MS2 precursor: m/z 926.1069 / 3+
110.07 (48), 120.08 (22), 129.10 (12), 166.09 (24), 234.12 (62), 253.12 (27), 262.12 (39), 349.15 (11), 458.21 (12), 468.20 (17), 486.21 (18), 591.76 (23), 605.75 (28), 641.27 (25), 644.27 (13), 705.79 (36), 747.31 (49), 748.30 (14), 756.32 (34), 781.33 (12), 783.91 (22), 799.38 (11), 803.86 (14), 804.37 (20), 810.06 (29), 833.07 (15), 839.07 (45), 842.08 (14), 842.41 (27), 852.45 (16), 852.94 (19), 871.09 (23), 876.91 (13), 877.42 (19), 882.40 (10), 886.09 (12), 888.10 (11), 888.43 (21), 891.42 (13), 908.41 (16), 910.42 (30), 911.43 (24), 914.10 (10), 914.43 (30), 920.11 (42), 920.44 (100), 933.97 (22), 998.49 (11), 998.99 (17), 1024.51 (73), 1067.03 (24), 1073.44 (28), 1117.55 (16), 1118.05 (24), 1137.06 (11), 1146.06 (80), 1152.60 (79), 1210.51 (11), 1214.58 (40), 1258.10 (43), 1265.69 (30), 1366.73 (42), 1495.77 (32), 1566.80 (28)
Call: NFSHGTHEYHAETIKNVRTATESF
Match confidence: 0.99
Could also be: none in contention
Mods: none | Share of listed intensity explained: 81% | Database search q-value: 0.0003 | Species: Homo sapiens | Precursor neutral mass: 2775.299 Da | Stretches of unproven order: N1-F2, N16-E22
Assignments: 110.07 (imm(H)) | 120.08 (imm(F)) | 166.09 (y1) | 234.12 (a2) | 253.12 (y2) | 262.12 (b2) | 349.15 (b3) | 458.21 (a4) | 468.20 (b4-H2O) | 486.21 (b4) | 605.75 (b10++) | 641.27 (b11++) | 644.27 (b6) | 705.79 (b12++) | 747.31 (b13-H2O++) | 756.32 (b13++) | 781.33 (b7) | 783.91 (y14++) | 803.86 (b14-H2O++) | 804.37 (b14-H2O++ iso1) | 810.06 (y21+++) | 839.07 (y22+++) | 852.45 (y15++) | 876.91 (b15++) | 877.42 (b15++ iso1) | 920.11 (p-H2O+++) | 920.44 (p-NH3+++) | 933.97 (y16++) | 998.49 (y17++) | 998.99 (y17++ iso1) | 1024.51 (y9) | 1067.03 (y18++) | 1073.44 (b9) | 1117.55 (y19++) | 1118.05 (y19++ iso1) | 1137.06 (y20-H2O++) | 1146.06 (y20++) | 1152.60 (y10) | 1210.51 (b10) | 1214.58 (y21++) | 1258.10 (y22++) | 1265.69 (y11) | 1366.73 (y12) | 1495.77 (y13) | 1566.80 (y14)

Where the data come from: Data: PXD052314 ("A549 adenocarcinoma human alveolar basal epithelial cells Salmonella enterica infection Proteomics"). The study's record names Escherichia coli and Homo sapiens. Recorded for this sample: strain: A549; material: cells. Digestion: none; peptides measured without protease treatment. Fragment spectra were generated by HCD and measured on Orbitrap Exploris 480.